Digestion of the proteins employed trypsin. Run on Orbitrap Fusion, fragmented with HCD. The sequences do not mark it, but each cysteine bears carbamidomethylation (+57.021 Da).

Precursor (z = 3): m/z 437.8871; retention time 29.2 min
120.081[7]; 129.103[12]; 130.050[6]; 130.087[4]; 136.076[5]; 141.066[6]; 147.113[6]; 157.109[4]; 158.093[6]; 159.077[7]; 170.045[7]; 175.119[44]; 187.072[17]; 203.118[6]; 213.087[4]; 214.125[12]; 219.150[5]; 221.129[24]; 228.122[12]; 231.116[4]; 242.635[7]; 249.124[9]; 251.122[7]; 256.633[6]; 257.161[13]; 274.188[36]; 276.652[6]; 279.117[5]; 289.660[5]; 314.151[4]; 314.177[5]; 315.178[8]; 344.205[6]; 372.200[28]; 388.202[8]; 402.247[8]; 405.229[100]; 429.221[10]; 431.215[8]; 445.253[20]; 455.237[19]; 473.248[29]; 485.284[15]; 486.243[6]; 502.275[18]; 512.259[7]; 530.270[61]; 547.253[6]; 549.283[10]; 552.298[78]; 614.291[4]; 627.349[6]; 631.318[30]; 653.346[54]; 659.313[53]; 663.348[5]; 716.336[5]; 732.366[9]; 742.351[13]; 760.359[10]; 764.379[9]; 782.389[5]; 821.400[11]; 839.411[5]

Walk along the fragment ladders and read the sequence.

The precursor at m/z 437.8871 with charge 3+ has a neutral mass of 1310.639 Da.

From a start of water plus a proton (19.018), the y ions read from the C-terminal end:
y1 175.119: +156.101 = R
y2 274.188: +99.069 = V
y3 405.229: +131.041 = M
y4 552.298: +147.069 = F
y5 653.346: +101.048 = T
y6 782.389: +129.043 = E
y7 839.411: +57.022 = G
Remainder from the last y ion to MH+: 472.24 = a gap of unknown composition

b ions, from the N-terminus, starting at a proton (1.007):
b ion 315.178: +314.171 = a gap (could be K + W, in either order)
b ion 372.200: +57.022 = G
b ion 473.248: +101.048 = T
b ion 530.270: +57.022 = G
b ion 659.313: +129.043 = E
b ion 760.359: +101.046 = T

These steps get as far as (314.171 Da)GTGETFMVR, leaving the gaps open.

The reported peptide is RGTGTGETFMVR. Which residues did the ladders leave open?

- RGT: calculated 314.170, observed 314.171
The peptide's calculated mass is 1310.640 Da.

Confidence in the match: 99%
Fragment matches:
120.081	immonium F
141.066	internal GT-H2O
157.109	y1-H2O
158.093	b3 2+
159.077	internal GT
175.119	y1
187.072	internal GE
203.118	y3 2+
221.129	internal TF-CO
228.122	b5-H2O 2+
231.116	internal MV
249.124	internal TF
251.122	internal FM-CO
256.633	b6-H2O 2+
257.161	y2-NH3
274.188	y2
276.652	y4 2+
279.117	internal FM
315.178	b3
344.205	a4
372.200	b4
388.202	y3-NH3
405.229	y3
445.253	a5
455.237	b5-H2O
473.248	b5
502.275	a6
512.259	b6-H2O
530.270	b6
552.298	y4
631.318	a7
653.346	y5
659.313	b7
732.366	a8
742.351	b8-H2O
760.359	b8
764.379	y6-H2O
782.389	y6
821.400	y7-H2O
839.411	y7